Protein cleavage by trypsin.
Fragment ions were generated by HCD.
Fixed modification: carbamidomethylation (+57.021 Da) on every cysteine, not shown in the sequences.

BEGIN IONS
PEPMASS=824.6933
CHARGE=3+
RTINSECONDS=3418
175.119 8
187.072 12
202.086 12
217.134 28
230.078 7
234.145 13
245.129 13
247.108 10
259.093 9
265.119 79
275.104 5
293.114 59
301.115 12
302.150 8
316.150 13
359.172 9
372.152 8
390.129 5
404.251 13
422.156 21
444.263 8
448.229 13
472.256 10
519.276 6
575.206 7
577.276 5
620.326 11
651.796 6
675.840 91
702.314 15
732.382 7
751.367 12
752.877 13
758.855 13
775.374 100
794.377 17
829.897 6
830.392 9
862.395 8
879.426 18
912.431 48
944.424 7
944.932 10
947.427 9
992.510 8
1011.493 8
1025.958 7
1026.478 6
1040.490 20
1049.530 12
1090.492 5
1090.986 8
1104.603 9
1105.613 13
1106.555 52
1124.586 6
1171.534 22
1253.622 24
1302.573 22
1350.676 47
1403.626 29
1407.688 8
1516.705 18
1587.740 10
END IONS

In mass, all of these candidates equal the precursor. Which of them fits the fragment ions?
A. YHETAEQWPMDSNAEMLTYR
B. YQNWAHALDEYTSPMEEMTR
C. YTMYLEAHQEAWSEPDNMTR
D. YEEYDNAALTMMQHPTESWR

Best fit: D
Ion matches (b and y): 1 for A, 2 for B, 2 for C and 21 for D.

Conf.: 99%
Annotation: 175.119: y1 | 448.229: y3 | 577.276: y4 | 775.374: y6 | 912.431: y7 | 1040.490: y8 | 1171.534: y9 | 1302.573: y10 | 651.796: y10^2 | 1403.626: y11 | 702.314: y11^2 | 1516.705: y12 | 758.855: y12^2 | 1587.740: y13 | 794.377: y13^2 | 829.897: y14^2 | 944.424: y16^2 | 1025.958: y17^2 | 1090.492: y18^2 | 293.114: b2 | 422.156: b3 | 275.104: b2-18 | 265.119: a2 | 230.078: internal-DN | 259.093: internal-EE | 301.115: internal-DNA | 372.152: internal-DNAA | 830.392: y14^2 iso1 | 944.932: y16^2 iso1 | 1090.986: y18^2 iso1
Looks chimeric with: GEIPFGGIQMTDGISK [z=2] - 187.072: b2 | 234.145: y2 | 404.251: y4 | 519.276: y5 | 620.326: y6 | 751.367: y7 | 879.426: y8 | 992.510: y9 | 1049.530: y10 | 1106.555: y11 | 1253.622: y12 | 1350.676: y13